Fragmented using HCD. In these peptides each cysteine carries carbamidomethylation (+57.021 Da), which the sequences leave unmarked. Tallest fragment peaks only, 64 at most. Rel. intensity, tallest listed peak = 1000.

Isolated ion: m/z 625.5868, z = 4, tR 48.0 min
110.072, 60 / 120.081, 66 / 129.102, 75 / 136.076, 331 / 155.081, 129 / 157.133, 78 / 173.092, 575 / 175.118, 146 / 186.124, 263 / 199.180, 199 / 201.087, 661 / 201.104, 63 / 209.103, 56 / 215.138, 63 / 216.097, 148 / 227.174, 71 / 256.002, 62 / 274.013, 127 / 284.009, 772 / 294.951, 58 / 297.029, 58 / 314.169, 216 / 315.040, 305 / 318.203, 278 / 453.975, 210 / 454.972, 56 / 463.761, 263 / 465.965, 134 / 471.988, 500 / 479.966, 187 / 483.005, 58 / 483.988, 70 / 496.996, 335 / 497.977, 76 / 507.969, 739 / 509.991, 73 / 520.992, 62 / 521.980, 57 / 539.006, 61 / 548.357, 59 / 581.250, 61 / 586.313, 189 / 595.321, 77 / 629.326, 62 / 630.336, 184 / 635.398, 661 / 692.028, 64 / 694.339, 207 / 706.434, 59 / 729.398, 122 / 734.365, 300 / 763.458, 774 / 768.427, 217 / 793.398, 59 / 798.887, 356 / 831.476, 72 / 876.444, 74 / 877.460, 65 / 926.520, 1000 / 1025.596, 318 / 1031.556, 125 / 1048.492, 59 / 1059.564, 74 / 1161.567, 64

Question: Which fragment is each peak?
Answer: 175.118 -> y1 +R | 635.398 -> y5 | 318.203 -> y5^2 | 706.434 -> y6 +A | 763.458 -> y7 +G | 926.520 -> y8 +Y | 463.761 -> y8^2 | 1025.596 -> y9 +V | 876.444 -> y16^2 | 729.398 -> y20^3 | 201.087 -> b2 +AE | 314.169 -> b3 +I | 1031.556 -> b10 | 630.336 -> b12^2 +PM | 173.092 -> a2 | 199.180 -> IL-CO internal | 209.103 -> AH internal | 216.097 -> SQ internal | 227.174 -> IL internal | 110.072 -> immonium H | 136.076 -> immonium Y

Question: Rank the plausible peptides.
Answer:
1. AEILLAHPDAPMSQVYGAPHLLR, 0.99

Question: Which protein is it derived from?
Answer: Mortality factor 4-like protein 2 (MORF4L2, Q15014), residues 208 to 230.

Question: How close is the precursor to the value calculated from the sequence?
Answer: The calculated value is m/z 625.5849, and the resulting error is +3.1 ppm.

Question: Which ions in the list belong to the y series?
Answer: y1, y5, y6, y7, y8, y9, y16 and y20.